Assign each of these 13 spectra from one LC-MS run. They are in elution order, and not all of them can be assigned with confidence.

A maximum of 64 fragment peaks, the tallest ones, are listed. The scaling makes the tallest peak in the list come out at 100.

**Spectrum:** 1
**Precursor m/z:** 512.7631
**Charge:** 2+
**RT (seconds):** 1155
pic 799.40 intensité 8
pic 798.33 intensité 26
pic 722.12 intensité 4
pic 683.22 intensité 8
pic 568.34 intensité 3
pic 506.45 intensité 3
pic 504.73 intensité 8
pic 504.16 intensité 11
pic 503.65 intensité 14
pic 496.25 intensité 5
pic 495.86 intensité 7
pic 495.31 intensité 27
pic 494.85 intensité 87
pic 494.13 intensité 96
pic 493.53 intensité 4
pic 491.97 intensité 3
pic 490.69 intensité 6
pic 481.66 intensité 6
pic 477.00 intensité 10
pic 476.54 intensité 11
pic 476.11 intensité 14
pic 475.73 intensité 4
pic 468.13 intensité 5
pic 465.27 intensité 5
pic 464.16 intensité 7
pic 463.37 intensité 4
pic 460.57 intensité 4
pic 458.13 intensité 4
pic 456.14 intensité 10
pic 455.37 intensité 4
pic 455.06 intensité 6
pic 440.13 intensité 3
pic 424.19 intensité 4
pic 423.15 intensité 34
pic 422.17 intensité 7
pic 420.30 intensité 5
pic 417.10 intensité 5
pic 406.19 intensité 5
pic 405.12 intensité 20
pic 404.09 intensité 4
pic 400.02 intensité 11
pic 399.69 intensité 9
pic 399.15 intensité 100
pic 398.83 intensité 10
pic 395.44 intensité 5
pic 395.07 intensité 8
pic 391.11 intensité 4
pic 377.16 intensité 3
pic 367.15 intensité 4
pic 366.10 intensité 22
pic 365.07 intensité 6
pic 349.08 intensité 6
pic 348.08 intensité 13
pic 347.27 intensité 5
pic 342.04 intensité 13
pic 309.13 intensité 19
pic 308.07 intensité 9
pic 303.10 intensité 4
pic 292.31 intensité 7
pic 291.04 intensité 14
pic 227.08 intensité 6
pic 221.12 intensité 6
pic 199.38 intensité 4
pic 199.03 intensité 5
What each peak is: 303.10 y2; 440.13 y3; 683.22 y5; 798.33 y6; 456.14 y7²⁺; 227.08 b2; 342.04 b3; 722.12 b6; 422.17 y3-H2O; 423.15 y3-NH3; 199.03 a2; 503.65 precursor-H2O²⁺; 424.19 y3-NH3 isotope; 799.40 y6 isotope
Proposed peptide: IIDDQHQR, probability 90%
Modifications: none
Formula: C42H69N15O15

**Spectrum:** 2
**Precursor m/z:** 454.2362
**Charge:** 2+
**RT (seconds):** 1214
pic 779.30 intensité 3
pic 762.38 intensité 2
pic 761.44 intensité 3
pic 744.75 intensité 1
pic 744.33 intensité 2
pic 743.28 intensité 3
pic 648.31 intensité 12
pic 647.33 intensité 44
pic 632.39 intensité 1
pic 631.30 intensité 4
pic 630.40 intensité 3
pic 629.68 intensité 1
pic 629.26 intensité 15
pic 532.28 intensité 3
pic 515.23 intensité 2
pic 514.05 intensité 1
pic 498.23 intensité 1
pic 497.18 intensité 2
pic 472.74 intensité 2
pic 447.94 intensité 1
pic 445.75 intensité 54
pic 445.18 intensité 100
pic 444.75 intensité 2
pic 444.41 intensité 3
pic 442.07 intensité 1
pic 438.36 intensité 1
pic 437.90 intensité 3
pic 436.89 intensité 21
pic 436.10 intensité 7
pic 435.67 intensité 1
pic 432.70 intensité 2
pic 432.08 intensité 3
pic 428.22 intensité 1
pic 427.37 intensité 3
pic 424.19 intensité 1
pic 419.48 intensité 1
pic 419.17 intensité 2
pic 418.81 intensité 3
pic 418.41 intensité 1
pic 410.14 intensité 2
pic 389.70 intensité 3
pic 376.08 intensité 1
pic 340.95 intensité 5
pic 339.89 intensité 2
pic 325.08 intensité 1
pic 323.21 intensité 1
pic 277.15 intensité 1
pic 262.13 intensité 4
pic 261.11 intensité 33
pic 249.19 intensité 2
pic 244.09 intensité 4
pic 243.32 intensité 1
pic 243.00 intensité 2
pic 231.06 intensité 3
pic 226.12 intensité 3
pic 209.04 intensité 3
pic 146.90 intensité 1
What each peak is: 261.11 y2; 631.30 y5; 389.70 y6²⁺; 647.33 b5; 244.09 y2-NH3; 629.26 b5-H2O; 743.28 b6-H2O; 445.18 precursor-H2O²⁺; 632.39 y5 isotope; 648.31 b5 isotope
Proposed peptide: EFVRDNK, probability 99%
Modifications: none
Formula: C39H62N12O13

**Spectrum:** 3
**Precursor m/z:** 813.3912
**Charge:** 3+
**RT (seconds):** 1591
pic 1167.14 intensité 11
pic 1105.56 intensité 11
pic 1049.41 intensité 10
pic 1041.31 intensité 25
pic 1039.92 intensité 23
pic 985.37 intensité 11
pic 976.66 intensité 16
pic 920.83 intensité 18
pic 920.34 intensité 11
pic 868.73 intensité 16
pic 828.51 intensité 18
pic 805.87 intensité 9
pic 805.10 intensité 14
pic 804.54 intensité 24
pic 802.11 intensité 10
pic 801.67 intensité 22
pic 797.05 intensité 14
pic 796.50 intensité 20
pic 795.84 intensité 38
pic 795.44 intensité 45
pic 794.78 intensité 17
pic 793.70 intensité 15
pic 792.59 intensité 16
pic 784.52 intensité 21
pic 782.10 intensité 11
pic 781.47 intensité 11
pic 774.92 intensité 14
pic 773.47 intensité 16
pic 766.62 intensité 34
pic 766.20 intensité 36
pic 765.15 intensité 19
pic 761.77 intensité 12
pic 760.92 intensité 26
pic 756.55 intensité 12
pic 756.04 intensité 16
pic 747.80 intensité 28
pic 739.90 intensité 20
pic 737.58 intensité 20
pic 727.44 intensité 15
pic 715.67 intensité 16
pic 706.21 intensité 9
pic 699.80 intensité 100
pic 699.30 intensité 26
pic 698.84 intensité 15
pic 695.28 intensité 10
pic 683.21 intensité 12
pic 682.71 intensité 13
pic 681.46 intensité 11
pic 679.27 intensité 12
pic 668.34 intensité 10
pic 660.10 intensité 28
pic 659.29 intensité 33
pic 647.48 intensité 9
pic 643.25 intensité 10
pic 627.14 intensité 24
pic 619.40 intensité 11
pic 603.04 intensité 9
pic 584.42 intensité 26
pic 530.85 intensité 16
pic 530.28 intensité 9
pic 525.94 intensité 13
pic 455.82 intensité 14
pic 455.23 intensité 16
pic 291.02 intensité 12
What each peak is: 530.28 y4; 659.29 y5; 920.34 y16²⁺; 699.80 y18³⁺; 766.20 y20³⁺; 828.51 b9; 695.28 b8-H2O
Proposed peptide: AASLQQGGDKNDSQESYEVQKR, probability 90%
Modifications: none
Formula: C99H160N32O40

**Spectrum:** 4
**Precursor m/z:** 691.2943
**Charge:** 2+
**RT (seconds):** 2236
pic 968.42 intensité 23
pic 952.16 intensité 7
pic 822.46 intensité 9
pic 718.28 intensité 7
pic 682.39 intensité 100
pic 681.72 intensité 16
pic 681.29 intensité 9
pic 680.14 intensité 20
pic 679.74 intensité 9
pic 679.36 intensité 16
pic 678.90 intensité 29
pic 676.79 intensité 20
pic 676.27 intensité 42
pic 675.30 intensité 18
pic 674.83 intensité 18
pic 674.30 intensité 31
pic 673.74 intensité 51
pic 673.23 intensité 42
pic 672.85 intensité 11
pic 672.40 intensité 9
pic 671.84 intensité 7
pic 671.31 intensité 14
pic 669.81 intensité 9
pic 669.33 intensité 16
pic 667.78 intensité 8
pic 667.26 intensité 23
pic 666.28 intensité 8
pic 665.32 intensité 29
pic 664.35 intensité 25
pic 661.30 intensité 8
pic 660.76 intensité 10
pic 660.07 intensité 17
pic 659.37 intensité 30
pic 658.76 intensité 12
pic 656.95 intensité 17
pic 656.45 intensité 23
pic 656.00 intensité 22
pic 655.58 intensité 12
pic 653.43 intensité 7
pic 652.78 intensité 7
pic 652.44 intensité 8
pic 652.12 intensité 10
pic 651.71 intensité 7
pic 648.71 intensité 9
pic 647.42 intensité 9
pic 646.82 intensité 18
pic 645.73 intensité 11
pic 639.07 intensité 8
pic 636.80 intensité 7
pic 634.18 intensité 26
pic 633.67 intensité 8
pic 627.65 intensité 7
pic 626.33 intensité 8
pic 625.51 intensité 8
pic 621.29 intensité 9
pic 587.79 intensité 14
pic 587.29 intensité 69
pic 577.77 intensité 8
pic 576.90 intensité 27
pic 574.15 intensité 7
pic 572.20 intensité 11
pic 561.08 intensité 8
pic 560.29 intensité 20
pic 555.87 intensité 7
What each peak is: 679.36 y6; 968.42 y8; 574.15 b5; 682.39 precursor-H2O²⁺
Proposed peptide: GNEIC(+57.02)EAMESNK, probability 85%
Modifications: carbamidomethylation on C5
Formula: C53H88N16O23S2

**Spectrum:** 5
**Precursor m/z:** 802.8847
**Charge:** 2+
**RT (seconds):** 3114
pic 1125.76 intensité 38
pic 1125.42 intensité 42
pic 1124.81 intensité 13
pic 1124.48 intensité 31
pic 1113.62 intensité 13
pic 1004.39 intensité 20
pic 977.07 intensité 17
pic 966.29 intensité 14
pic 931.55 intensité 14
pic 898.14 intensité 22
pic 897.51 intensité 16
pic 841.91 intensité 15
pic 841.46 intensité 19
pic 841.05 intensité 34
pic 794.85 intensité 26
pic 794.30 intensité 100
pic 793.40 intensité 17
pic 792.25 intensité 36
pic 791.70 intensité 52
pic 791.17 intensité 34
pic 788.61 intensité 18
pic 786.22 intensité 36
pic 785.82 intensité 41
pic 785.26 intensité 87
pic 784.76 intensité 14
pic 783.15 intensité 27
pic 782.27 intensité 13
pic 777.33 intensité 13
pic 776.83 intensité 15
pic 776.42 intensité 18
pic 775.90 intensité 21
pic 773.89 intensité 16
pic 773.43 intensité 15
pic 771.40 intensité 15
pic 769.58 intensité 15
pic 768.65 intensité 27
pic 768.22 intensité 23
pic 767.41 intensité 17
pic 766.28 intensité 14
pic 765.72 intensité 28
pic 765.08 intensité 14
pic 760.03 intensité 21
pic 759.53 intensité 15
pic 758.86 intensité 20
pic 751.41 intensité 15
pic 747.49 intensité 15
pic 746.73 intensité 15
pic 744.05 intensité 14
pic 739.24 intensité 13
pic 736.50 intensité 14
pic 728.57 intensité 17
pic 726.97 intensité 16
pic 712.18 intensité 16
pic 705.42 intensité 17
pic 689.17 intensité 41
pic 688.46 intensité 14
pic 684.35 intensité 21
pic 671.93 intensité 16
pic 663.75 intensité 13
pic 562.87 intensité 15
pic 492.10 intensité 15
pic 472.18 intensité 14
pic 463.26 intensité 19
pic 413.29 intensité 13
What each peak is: 684.35 y6; 1124.48 y10; 562.87 y10²⁺; 792.25 b7; 463.26 b4-H2O; 794.30 precursor-H2O²⁺; 793.40 b7 isotope
Proposed peptide: MFTTPTLEASYSTR, probability 90%
Modifications: none
Formula: C70H109N17O24S

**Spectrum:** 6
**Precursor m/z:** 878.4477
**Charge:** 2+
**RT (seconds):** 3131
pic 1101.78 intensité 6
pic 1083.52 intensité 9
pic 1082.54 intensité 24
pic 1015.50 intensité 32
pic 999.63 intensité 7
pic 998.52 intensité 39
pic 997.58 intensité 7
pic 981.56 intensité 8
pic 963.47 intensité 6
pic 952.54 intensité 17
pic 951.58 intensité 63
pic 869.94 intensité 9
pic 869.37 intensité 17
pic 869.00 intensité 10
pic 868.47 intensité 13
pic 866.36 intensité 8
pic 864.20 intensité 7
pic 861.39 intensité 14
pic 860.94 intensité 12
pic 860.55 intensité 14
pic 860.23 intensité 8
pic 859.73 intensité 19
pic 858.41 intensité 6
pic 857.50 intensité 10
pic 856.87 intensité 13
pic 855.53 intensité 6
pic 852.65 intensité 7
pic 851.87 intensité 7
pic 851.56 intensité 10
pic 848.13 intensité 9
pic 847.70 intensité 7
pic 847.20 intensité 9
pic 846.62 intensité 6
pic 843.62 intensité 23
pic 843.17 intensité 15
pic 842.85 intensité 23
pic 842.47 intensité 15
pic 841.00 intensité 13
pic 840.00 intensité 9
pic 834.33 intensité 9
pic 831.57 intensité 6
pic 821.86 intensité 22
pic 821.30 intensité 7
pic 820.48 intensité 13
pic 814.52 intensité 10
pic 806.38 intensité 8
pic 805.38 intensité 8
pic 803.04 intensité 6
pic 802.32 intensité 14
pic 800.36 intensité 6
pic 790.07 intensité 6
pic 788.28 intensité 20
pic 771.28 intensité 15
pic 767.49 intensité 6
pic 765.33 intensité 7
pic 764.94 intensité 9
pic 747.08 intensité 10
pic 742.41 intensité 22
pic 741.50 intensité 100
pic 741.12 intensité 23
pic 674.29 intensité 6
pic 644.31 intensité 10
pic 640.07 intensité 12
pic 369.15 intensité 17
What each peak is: 644.31 y6; 741.50 y7; 951.58 y9; 1082.54 y10; 764.94 y14²⁺; 821.86 y15²⁺; 674.29 b6; 805.38 b7; 1015.50 b9; 788.28 b7-NH3; 997.58 b9-H2O; 998.52 b9-NH3; 869.37 precursor-H2O²⁺; 742.41 y7 isotope; 952.54 y9 isotope; 999.63 b9-NH3 isotope; 1083.52 y10 isotope
Proposed peptide: LNNQGFMPLPPPSSTR, probability 90%
Modifications: none
Formula: C77H122N22O23S

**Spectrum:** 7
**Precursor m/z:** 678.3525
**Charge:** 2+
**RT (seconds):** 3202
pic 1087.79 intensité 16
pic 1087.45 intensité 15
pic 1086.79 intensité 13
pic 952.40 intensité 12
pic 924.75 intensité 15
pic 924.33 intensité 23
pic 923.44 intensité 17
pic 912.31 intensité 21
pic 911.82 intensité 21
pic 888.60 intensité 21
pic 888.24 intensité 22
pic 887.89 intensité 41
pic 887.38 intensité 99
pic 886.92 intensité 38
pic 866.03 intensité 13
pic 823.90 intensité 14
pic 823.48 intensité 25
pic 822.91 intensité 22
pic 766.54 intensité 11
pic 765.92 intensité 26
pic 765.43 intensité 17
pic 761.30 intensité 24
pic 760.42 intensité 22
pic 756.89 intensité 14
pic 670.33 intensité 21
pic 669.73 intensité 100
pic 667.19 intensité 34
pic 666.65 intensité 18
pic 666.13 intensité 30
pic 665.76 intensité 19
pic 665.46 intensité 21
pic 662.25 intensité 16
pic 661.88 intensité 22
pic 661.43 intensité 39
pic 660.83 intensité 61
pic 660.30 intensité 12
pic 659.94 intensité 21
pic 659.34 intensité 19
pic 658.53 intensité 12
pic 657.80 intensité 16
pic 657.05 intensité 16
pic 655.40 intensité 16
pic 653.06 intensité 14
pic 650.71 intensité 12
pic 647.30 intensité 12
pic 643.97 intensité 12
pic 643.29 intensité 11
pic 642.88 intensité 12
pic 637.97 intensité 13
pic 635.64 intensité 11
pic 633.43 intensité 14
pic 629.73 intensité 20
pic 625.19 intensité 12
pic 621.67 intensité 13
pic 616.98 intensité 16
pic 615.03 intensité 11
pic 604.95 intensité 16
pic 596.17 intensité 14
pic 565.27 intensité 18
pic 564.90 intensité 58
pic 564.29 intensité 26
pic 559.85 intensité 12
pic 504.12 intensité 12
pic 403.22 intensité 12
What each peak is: 923.44 y7; 669.73 precursor-H2O²⁺
Proposed peptide: LRYVPDHYHR, probability 65%

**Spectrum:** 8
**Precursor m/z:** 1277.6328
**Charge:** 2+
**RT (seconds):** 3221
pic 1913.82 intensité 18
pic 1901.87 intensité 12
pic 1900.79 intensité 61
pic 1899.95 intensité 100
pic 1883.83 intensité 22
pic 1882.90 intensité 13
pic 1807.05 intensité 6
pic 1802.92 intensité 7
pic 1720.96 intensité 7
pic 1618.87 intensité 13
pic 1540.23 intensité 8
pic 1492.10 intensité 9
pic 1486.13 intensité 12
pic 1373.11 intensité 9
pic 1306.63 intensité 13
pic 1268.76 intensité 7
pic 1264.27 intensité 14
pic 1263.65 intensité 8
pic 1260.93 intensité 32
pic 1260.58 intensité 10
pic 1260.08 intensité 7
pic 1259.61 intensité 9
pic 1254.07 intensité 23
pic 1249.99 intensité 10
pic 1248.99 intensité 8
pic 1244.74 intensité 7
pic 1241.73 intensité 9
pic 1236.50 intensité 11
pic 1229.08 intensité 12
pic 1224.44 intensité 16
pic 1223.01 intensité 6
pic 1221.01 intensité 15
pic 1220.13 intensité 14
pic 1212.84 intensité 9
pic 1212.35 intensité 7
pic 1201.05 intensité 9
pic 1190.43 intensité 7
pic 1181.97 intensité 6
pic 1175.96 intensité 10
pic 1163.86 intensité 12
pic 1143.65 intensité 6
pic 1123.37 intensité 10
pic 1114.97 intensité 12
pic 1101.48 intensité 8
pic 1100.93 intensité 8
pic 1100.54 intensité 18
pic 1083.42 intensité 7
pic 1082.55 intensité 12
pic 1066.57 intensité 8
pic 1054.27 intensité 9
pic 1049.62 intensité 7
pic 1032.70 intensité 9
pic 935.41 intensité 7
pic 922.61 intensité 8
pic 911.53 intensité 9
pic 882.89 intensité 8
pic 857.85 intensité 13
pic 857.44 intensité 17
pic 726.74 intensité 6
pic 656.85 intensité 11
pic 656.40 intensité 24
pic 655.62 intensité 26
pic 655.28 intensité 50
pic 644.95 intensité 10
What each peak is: 655.28 y5; 857.44 y7; 1100.54 y9; 1899.95 b18; 1082.55 y9-H2O; 1882.90 b18-NH3; 1083.42 y9-H2O isotope; 1900.79 b18 isotope
Proposed peptide: NVIIANSEGIQEADRSSDGFYIR, probability 90%
Modifications: none
Formula: C109H172N32O39

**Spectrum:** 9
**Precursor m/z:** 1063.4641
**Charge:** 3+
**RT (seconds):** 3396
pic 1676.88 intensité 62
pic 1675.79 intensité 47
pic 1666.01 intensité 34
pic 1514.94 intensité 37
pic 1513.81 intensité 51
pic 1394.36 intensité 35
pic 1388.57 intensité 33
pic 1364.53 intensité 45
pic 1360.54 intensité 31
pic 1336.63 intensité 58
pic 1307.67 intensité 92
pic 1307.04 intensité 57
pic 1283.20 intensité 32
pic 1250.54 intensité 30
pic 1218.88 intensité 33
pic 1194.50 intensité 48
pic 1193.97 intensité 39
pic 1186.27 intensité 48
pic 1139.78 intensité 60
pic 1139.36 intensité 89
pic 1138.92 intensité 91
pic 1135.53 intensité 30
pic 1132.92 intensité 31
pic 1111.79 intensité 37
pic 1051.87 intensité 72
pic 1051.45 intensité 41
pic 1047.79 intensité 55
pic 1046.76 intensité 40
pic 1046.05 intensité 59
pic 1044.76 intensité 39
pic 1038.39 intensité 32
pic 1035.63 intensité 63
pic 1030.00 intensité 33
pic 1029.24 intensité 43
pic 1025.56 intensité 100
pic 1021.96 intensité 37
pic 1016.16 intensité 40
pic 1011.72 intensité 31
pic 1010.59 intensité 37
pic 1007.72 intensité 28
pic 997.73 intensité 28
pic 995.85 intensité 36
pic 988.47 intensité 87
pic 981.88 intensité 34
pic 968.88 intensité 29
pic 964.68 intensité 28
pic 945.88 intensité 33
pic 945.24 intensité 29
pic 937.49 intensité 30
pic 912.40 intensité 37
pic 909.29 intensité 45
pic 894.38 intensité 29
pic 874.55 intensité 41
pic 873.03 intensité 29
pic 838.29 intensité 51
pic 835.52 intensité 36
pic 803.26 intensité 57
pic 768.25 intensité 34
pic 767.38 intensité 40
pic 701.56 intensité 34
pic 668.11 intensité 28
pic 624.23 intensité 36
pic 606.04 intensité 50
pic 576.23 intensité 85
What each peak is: 576.23 y6; 803.26 y8; 988.47 y10; 1135.53 y11; 1336.63 y14; 873.03 y18²⁺; 945.24 y20²⁺; 1138.92 y24²⁺; 1283.20 y27²⁺; 624.23 b7; 912.40 b10; 1193.97 b26²⁺; 1250.54 b27²⁺; 1307.04 b28²⁺; 894.38 b10-H2O; 874.55 y9 or b19-H2O²⁺; 1364.53 y28²⁺ or b30²⁺
Proposed peptide: TGGGMGYSSNPSGFSGGYTSSGGFNANLGGPSMK, probability 90%
Modifications: none
Formula: C134H198N38O49S2

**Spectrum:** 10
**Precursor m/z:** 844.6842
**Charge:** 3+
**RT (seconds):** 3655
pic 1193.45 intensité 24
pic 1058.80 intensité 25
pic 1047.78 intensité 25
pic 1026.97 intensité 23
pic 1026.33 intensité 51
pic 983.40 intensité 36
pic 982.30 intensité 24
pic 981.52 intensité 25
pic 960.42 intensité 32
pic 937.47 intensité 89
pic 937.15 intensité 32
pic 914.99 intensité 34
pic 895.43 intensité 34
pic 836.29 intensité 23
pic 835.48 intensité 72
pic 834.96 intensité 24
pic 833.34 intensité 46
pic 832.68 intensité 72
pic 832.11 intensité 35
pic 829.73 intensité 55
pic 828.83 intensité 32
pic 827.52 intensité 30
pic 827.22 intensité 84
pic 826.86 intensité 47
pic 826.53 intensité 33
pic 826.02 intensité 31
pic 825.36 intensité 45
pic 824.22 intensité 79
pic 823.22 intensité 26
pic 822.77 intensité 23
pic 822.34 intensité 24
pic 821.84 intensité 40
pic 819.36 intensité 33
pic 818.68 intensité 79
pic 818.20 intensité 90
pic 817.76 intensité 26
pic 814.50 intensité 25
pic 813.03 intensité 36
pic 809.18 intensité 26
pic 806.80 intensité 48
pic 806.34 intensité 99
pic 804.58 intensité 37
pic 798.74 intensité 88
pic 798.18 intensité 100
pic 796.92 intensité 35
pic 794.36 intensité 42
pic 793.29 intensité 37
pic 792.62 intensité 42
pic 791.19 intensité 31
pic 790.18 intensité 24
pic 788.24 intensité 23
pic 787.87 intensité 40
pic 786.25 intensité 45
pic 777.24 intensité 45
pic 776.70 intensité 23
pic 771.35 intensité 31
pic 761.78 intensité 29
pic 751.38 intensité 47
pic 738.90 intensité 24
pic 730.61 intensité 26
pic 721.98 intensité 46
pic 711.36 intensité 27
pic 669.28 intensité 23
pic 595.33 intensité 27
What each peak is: 937.47 y9; 595.33 y11²⁺; 1026.33 y19²⁺; 798.18 b14²⁺; 1193.45 b22²⁺; 822.34 y8-H2O; 983.40 y18²⁺ or b18-H2O²⁺
Proposed peptide: DSDYSHGFGFDDHDPFGSTGPFK, probability 90%
Modifications: none
Formula: C114H146N28O39

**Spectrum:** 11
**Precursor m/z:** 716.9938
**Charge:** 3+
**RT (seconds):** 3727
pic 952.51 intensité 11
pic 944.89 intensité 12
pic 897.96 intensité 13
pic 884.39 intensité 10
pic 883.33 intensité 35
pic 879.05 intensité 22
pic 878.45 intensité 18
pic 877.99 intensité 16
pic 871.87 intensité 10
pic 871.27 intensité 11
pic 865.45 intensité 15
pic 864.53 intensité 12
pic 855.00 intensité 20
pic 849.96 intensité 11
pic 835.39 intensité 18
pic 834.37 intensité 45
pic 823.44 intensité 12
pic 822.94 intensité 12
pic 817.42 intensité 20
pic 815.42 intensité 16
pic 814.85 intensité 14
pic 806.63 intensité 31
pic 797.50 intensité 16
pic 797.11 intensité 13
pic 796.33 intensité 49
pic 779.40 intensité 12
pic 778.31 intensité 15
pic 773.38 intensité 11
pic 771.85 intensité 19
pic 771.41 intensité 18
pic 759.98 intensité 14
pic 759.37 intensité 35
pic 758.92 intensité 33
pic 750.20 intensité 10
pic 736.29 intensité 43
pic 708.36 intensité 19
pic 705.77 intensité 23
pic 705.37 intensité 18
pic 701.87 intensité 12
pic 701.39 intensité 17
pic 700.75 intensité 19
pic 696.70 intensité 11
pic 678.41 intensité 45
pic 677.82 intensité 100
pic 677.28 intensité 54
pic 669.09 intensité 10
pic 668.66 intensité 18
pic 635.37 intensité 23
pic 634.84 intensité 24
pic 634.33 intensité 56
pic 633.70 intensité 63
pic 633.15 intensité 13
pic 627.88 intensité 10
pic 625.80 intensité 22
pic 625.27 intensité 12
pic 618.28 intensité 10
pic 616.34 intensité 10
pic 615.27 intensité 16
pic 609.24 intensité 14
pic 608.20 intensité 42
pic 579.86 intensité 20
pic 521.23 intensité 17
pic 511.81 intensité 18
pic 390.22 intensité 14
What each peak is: 390.22 y3; 521.23 y4; 608.20 y5; 736.29 y6; 511.81 y9²⁺; 633.70 y11²⁺; 677.28 y12²⁺; 758.92 y13²⁺; 822.94 y14²⁺; 633.15 b5; 796.33 b6; 883.33 b7; 771.41 b13²⁺; 814.85 b14²⁺; 615.27 b5-H2O; 778.31 b6-H2O; 609.24 y5 isotope; 884.39 b7 isotope
Proposed peptide: ELDFQYSPFSAQQSMQSR, probability 99%
Modifications: none
Formula: C93H137N25O32S

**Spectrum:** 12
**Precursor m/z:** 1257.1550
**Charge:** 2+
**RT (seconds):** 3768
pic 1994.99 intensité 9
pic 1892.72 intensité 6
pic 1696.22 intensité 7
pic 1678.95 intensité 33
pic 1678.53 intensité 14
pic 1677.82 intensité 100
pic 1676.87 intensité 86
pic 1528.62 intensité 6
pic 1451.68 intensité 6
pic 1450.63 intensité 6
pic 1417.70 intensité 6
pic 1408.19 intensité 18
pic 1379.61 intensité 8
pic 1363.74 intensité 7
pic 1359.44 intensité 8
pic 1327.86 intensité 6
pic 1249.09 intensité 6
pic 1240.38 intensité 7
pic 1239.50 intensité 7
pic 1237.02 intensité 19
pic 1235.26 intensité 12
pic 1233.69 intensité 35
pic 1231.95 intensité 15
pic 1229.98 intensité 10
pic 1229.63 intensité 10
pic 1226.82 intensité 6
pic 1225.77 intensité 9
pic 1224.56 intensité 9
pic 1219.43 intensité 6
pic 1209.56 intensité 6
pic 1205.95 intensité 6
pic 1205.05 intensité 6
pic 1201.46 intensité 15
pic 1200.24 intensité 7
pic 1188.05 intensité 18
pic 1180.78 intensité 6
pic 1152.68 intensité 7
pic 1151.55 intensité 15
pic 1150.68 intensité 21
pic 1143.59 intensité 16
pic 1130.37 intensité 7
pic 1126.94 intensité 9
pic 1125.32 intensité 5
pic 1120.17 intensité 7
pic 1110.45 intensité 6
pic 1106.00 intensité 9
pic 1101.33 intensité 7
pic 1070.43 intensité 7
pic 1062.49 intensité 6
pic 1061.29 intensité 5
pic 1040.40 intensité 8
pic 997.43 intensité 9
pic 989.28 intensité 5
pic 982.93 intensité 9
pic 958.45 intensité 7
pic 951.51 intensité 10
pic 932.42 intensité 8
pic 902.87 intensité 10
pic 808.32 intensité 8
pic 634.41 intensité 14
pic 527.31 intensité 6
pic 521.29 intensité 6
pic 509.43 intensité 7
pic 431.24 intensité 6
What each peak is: 634.41 y6; 932.42 y9; 1150.68 y11; 1379.61 y13; 1676.87 y16; 902.87 y17²⁺; 1126.94 y21²⁺; 1363.74 b12; 997.43 y19²⁺ or b18²⁺; 1151.55 y11 isotope; 1677.82 y16 isotope
Proposed peptide: LFLFTSKPEATQSMGQILESSAK, probability 99%
Modifications: none
Formula: C112H181N27O36S

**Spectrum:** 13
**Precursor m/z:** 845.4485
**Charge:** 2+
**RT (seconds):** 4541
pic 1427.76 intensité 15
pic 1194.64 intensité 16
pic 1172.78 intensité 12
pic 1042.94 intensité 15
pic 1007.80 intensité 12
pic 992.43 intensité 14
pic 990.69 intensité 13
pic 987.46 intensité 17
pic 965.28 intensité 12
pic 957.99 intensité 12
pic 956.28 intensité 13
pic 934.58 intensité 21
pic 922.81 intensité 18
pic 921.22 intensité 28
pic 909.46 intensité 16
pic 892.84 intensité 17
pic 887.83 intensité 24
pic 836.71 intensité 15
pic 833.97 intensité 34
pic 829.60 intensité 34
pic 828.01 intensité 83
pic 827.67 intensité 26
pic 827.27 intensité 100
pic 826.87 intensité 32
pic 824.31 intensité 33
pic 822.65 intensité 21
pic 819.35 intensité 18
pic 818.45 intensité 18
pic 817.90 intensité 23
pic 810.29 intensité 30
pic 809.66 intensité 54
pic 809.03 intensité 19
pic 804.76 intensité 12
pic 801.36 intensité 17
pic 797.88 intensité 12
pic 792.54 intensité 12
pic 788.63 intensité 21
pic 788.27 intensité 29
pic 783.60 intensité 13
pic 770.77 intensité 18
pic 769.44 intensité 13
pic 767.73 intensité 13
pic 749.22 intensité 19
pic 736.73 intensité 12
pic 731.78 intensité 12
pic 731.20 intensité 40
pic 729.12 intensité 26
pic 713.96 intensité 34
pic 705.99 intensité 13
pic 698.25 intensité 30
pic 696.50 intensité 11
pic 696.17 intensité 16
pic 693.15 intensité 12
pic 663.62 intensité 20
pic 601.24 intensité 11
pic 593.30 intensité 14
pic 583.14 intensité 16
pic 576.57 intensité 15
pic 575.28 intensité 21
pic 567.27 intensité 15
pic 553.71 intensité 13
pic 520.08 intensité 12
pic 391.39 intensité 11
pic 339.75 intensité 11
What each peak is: 567.27 y5; 698.25 y6; 769.44 y7; 1194.64 y12; 992.43 b11; 836.71 precursor-H2O²⁺
Proposed peptide: VEPAVGAALLAMNFLSS, probability 90%
Modifications: none
Formula: C76H124N18O23S

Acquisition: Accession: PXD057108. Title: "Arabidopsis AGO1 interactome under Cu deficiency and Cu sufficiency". Organism of origin: Arabidopsis thaliana. Seedlings grown 12 days on Cu-sufficient or Cu-deficient plates; TST-AGO1 complexes purified on Strep-Tactin XT; short SDS-PAGE, in-gel trypsin digestion, C18 desalting; nanoLC C18 60 min gradient, Orbitrap Fusion positive DDA Top50 with CID ion-trap MS/MS. Conditions of this sample: strain: Col-0; material: seedlings; time: 12 days growth; extract: Strep-Tactin affinity purification of TST-AGO1 complexes. The digest was prepared with trypsin. These are CID spectra acquired on Orbitrap Fusion. Fragments were measured at unit resolution, so match them within 0.5 m/z.